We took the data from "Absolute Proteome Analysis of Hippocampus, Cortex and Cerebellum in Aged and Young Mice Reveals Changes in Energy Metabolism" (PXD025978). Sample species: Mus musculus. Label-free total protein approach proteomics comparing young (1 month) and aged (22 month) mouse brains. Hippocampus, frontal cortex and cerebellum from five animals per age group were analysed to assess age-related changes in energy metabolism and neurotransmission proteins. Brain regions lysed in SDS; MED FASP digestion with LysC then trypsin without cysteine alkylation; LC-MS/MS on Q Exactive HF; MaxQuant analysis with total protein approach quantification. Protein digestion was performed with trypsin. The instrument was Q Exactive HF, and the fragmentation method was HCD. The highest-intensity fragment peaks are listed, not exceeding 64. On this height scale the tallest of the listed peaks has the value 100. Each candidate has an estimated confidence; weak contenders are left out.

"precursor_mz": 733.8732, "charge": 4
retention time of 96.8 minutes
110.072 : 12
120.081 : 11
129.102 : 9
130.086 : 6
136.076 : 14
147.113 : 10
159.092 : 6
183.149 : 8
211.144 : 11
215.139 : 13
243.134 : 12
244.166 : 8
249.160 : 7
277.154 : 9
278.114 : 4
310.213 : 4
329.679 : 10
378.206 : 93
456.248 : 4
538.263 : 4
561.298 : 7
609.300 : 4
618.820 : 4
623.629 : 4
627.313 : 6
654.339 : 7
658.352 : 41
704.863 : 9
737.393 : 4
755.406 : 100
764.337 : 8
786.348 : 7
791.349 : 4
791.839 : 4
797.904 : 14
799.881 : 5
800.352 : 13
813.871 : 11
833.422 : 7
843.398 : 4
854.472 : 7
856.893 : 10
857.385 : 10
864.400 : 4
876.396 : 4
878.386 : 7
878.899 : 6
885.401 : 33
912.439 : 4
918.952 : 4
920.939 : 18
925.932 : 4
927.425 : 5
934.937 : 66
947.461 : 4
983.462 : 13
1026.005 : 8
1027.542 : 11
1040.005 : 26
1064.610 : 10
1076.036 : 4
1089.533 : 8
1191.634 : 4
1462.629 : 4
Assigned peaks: 147.113 = y1, 561.298 = y5, 658.352 = y6, 329.679 = y6 2+, 755.406 = y7, 378.206 = y7 2+, 854.472 = y8, 1064.610 = y10, 243.134 = b2, 1462.629 = b12, 800.352 = b13 2+, 856.893 = b14 2+, 885.401 = b15 2+, 934.937 = b16 2+, 623.629 = b16 3+, 983.462 = b17 2+, 1040.005 = b18 2+, 1089.533 = b19 2+, 129.102 = y1-H2O, 130.086 = y1-NH3, 737.393 = y7-H2O, 791.349 = b13-H2O 2+, 791.839 = b13-NH3 2+, 876.396 = b15-H2O 2+, 925.932 = b16-H2O 2+, 215.139 = a2, 183.149 = int. PI-CO, 211.144 = int. PI, 310.213 = int. VPI, 538.263 = int. PPSQQ, 609.300 = int. PPSQQA, 110.072 = immonium H, 159.092 = immonium W
Likeliest peptide: IEDDSDMIRNWSHLGVPIVPPSQQAK
How sure: 90%
Mods: none
Formula: C128H202N36O41S
Calculated monoisotopic mass: 2931.4549 Da
Error: +3.0 ppm
Explained intensity: 71%
Species: Mus musculus
Neutral mass: 2931.464 Da
Order not fixed by the main ion series: I1-E2, D3-S12, S22-A25